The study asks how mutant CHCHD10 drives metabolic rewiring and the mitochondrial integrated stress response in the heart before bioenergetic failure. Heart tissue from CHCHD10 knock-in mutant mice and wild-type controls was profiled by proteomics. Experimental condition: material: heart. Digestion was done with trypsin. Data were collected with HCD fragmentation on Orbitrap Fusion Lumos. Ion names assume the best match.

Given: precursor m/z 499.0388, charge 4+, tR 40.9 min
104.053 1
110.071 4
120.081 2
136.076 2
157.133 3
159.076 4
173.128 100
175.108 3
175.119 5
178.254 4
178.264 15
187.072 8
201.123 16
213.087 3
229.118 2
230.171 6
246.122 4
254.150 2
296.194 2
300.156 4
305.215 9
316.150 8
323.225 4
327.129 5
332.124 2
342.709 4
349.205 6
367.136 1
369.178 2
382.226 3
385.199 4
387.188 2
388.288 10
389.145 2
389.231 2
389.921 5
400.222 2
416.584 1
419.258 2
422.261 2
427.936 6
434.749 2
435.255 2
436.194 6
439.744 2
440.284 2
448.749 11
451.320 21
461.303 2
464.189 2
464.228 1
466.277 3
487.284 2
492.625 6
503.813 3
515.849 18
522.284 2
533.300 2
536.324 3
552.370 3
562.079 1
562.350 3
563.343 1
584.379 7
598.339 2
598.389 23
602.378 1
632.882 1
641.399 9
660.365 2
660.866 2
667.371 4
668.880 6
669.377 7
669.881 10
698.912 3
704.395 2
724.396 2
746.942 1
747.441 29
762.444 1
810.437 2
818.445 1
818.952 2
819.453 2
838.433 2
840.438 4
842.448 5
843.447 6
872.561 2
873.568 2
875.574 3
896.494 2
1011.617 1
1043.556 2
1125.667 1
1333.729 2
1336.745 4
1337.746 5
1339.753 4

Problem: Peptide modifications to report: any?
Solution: Yes, this peptide carries a TMTpro tag on K10 and a TMTpro tag on K12.

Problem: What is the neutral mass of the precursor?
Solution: 1992.126 Da, i.e. (m/z − 1.00728) × 4.

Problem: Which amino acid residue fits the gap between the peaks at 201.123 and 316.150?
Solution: A difference of 115.027 is observed; it matches aspartate (D), residue mass 115.027.

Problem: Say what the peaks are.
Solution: 451.32 = y1; 598.39 = y2; 515.85 = y3++; 584.38 = y4++; 389.92 = y4+++; 641.40 = y5++; 427.94 = y5+++; 698.91 = y6++; 466.28 = y6+++; 747.44 = y7++; 536.32 = y8+++; 201.12 = b2; 316.15 = b3; 387.19 = b4; 632.88 = y5-NH3++; 369.18 = b4-H2O; 173.13 = a2; 159.08 = int DA-CO; 187.07 = int DA; 213.09 = int PD; 229.12 = int LD; 300.16 = int LDA; 327.13 = int PDN; 367.14 = int DNH; 464.19 = int PDNH; 896.49 = int PDNHK[+304.2071]; 1043.56 = int PDNHK[+304.2071]F; 110.07 = immonium H; 120.08 = immonium F; 305.22 = intact tag

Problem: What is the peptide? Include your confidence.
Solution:
- SLDAIPDNHK[+304.2071]FK[+304.2071] [almost certain, 99%]

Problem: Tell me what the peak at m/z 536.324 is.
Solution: It is y8+++ at m/z 536.324: the last 8 residues (IPDNHKFK), charge 3+.

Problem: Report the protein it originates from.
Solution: F-actin-capping protein subunit beta (Capzb, P47757), residues 245 to 256.

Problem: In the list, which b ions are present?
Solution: b2, b3 and b4.